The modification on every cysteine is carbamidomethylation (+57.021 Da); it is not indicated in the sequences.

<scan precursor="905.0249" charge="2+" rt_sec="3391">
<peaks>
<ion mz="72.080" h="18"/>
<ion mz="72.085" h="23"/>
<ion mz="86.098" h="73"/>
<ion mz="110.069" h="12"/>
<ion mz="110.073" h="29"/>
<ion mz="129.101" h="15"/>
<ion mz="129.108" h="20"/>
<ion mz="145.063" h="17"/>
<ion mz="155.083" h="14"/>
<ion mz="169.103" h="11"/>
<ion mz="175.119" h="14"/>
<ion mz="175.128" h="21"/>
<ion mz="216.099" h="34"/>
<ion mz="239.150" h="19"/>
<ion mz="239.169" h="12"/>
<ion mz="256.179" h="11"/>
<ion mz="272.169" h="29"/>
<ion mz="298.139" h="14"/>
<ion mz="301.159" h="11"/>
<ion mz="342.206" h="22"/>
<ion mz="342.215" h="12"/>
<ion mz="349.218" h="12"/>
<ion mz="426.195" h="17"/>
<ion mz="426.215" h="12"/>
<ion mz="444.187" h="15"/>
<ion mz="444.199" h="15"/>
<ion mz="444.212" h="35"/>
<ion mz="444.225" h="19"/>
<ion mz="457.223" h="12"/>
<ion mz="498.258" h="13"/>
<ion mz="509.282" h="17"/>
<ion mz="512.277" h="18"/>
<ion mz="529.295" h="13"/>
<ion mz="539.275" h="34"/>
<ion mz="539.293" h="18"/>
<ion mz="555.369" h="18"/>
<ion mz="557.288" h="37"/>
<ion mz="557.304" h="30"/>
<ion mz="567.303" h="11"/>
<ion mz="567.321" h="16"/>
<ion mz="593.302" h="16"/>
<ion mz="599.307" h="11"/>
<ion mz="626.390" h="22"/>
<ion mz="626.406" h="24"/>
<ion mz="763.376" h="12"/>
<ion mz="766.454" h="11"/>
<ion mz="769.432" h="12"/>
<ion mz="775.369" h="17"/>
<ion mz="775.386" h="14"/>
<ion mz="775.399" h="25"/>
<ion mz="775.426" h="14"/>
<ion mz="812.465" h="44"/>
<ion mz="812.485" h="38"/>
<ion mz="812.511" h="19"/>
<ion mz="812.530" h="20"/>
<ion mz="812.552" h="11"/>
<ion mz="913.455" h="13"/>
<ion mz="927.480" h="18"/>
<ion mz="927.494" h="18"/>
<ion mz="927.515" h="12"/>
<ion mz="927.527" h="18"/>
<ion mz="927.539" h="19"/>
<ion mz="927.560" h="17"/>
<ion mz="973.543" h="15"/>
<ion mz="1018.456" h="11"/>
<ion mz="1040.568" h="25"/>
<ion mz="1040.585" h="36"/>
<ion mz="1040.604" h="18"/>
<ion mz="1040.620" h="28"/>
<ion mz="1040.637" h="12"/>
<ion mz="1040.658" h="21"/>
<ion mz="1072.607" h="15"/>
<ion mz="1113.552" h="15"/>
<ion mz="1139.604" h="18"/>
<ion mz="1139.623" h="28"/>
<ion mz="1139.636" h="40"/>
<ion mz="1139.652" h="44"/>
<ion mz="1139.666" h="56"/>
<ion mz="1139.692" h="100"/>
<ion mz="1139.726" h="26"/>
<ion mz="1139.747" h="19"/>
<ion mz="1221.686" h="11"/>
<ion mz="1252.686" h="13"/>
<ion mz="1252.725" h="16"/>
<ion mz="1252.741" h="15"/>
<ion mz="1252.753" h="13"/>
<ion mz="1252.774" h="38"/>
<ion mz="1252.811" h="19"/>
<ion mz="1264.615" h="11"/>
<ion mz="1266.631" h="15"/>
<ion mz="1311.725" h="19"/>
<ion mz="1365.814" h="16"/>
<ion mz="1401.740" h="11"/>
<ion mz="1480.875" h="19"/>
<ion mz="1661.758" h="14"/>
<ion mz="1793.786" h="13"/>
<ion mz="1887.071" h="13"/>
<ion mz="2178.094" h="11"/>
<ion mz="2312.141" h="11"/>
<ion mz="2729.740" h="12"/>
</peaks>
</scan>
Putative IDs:
1. SGALDLIVIDSVAALVPR	0.99
PTMs: none | Chemical formula: C81H141N21O25 | Error: -3.0 ppm | Explained intensity: 25% | Bonds covered: 13 of 17 | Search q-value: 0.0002 | From protein: Protein RecA (recA, A0ABM9H3E8) | Neutral mass: 1808.035 Da
What each peak is:
- imm. V, 72.080
- imm. L/I, 86.098
- b2, 145.063
- y1, 175.119
- b3, 216.099
- y2, 272.169
- b5-H2O, 426.195
- b5, 444.212
- a6, 529.295
- b6-H2O, 539.275
- y5, 555.369
- b6, 557.288
- y6, 626.406
- b8, 769.432
- y8, 812.511
- y9, 927.527
- y10, 1040.604
- y11, 1139.666
- y12, 1252.753
- y14, 1480.875

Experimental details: Sample origin: Streptomyces globisporus. Sample details: material: mycelium; setting: rhizosphere isolate of wild medicinal plants; medium: ISP-4 broth; time: 3 days growth; extract: intracellular proteins, tryptic digest. Digestion of the proteins employed trypsin. Instrument = TripleTOF 5600.